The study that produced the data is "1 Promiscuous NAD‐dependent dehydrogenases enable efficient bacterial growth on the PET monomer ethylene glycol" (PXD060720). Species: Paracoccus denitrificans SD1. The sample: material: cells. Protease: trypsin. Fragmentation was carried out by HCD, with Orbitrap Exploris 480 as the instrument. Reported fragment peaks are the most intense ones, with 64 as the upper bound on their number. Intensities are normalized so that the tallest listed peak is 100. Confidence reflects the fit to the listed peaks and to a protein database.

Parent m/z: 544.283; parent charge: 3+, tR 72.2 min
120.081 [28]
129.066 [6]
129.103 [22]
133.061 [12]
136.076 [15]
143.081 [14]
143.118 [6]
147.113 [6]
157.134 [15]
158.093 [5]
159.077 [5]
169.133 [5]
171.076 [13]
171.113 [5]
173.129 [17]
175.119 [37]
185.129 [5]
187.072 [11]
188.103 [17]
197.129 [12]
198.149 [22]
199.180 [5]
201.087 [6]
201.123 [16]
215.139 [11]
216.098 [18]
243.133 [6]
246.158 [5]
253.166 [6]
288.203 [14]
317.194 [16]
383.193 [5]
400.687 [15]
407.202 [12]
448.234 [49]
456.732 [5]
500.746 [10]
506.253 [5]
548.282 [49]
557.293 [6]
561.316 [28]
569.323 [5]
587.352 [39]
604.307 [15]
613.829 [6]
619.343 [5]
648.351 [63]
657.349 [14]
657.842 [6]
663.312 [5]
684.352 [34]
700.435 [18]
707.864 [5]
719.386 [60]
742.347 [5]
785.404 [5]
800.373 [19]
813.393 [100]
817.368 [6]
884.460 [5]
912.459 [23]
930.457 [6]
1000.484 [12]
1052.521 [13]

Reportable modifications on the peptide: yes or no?
No modification to report.

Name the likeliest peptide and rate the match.
IRPMADEVASLMAAR
Conf.: very strong

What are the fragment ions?
- 175.12: y1
- 246.16: y2
- 317.19: y3
- 448.23: y4
- 561.32: y5
- 648.35: y6
- 719.39: y7
- 569.32: b5
- 684.35: b6
- 813.39: b7
- 407.20: b7^2
- 912.46: b8
- 456.73: b8^2
- 657.84: b12^2
- 158.09: y1-NH3
- 930.46: y9-NH3
- 253.17: b2-NH3
- 1052.52: b10-H2O
- 143.08: internal AA
- 143.12: internal VA-CO
- 159.08: internal AS
- 171.11: internal VA
- 173.13: internal SL-CO
- 187.07: internal AD
- 201.12: internal SL
Likely co-fragmented peptide: NTTSLLSLHDPFER (3+, m/z 543.95): b2 216.10, y4 548.28, y5 663.31, y6 800.37, y8 1000.48